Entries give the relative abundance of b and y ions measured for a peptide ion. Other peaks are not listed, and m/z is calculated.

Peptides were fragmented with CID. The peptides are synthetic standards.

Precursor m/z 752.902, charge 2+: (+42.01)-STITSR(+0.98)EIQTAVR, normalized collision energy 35
231.098	2	b_2
274.187	4	y_2
344.182	11	b_3
345.224	7	y_3
408.732	3	y_7^2
409.698	7	b_7^2
445.229	11	b_4
446.272	92	y_4
466.240	2	b_8^2
487.275	7	y_8^2
530.269	8	b_9^2
532.261	2	b_5
574.331	5	y_5
581.315	10	y_10^2
616.312	9	b_11^2
637.857	11	y_11^2
687.415	16	y_6
688.381	62	y_12^2
689.346	24	b_6
816.457	4	y_7
818.389	20	b_7
931.473	15	b_8
973.543	3	y_8
1059.532	100	b_9
1060.575	42	y_9
1160.579	14	b_10
1161.622	6	y_10
1231.616	31	b_11
1330.685	61	b_12
1375.754	3	y_12

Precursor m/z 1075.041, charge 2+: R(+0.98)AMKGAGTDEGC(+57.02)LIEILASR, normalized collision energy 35
333.188	1	y_3
446.272	6	y_4
488.265	2	b_4
559.356	6	y_5
616.324	1	b_6
688.399	11	y_6
801.483	3	y_7
831.412	2	y_16^2
852.408	1	b_16^2
889.420	3	b_9
895.459	10	y_17^2
908.950	1	b_17^2
914.567	3	y_8
960.979	9	y_18^2
987.985	10	b_19^2
996.498	100	y_19^2
1018.462	3	b_10
1131.619	18	y_10
1260.662	25	y_11
1375.689	6	y_12
1476.736	4	y_13
1533.758	10	y_14
1590.725	1	b_15
1604.795	7	y_15
1661.816	25	y_16
1789.911	1	y_17

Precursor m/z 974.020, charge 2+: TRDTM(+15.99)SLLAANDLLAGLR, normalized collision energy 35
642.430	7	y_6
934.466	2	b_8
942.537	100	y_9
1013.574	1	y_10
1126.658	1	y_11
1305.610	4	b_12

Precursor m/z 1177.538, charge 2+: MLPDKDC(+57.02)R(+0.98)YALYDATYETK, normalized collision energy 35
377.203	4	y_3
457.212	1	b_4
540.266	10	y_4
585.307	3	b_5
641.314	7	y_5
682.820	2	b_11^2
700.333	21	b_6
712.351	51	y_6
764.352	2	b_12^2
821.866	2	b_13^2
827.378	28	y_7
827.875	3	y_13^2
860.364	9	b_7
949.435	14	y_15^2
990.441	54	y_8
1017.449	3	b_8
1055.475	100	y_17^2
1103.526	44	y_9
1104.485	7	b_18^2
1112.017	7	y_18^2
1251.550	10	b_10
1337.626	100	y_11
1364.634	11	b_11
1494.711	2	y_12
1527.697	7	b_12
1642.724	14	b_13
1654.742	10	y_13
1713.761	6	b_14
1769.769	7	y_14
1814.809	3	b_15
1977.872	3	b_16

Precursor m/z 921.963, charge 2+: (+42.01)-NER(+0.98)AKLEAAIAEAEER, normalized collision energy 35
286.103	6	b_2
304.162	12	y_2
433.204	5	y_3
443.188	6	b_3
444.725	2	y_8^2
480.243	2	y_9^2
504.241	32	y_4
514.226	16	b_4
601.307	1	y_11^2
633.284	28	y_5
642.321	7	b_5
665.354	12	y_12^2
700.873	62	y_13^2
704.321	61	y_6
755.405	10	b_6
779.415	13	y_14^2
817.405	48	y_7
834.907	6	b_15^2
843.936	23	y_15^2
884.447	20	b_7
888.442	50	y_8
955.484	3	b_8
959.479	81	y_9
1026.521	8	b_9
1088.522	100	y_10
1139.605	16	b_10
1201.606	95	y_11
1210.643	5	b_11
1329.701	55	y_12
1339.685	7	b_12
1400.738	78	y_13
1539.765	5	b_14
1668.807	8	b_15
1686.866	2	y_15

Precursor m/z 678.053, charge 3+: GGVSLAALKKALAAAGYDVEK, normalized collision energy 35
214.119	3	b_3
276.155	3	y_2
301.151	5	b_4
327.161	5	y_5^2
375.224	18	y_3
391.190	2	y_7^2
414.235	14	b_5
426.709	1	y_8^2
462.227	1	y_9^2
463.295	1	b_10^2
485.272	12	b_6
490.251	9	y_4
498.814	8	b_11^2
518.769	4	y_10^2
554.288	8	y_11^2
555.356	48	b_12^2
556.309	20	b_7
590.874	30	b_13^2
618.335	14	y_12^2
626.393	30	b_14^2
653.314	19	y_5
661.911	30	b_15^2
669.393	55	b_8
682.383	2	y_13^2
690.422	1	b_16^2
710.336	100	y_6
738.925	18	y_14^2
771.954	7	b_17^2
774.443	44	y_15^2
781.373	81	y_7
797.488	4	b_9
809.962	71	y_16^2
829.467	50	b_18^2
852.410	76	y_8
866.504	28	y_17^2
879.001	10	b_19^2
910.020	43	y_18^2
923.447	80	y_9
925.583	14	b_10
943.523	27	b_20^2
959.554	2	y_19^2
988.065	1	y_20^2
996.620	6	b_11
1036.531	14	y_10
1107.568	10	y_11
1109.704	4	b_12
1180.741	3	b_13
1235.663	2	y_12

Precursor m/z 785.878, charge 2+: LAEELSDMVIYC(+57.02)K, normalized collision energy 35
307.143	19	y_2
314.171	4	b_3
443.214	12	b_4
470.207	100	y_3
556.298	22	b_5
564.775	2	y_9^2
583.291	66	y_4
643.330	9	b_6
682.359	19	y_5
693.818	16	y_11^2
729.336	3	y_12^2
758.357	14	b_7
813.400	18	y_6
889.397	10	b_8
928.427	29	y_7
988.466	46	b_9
1015.459	77	y_8
1101.550	65	b_10
1128.543	22	y_9
1257.585	10	y_10
1264.613	13	b_11
1386.628	4	y_11
1424.644	8	b_12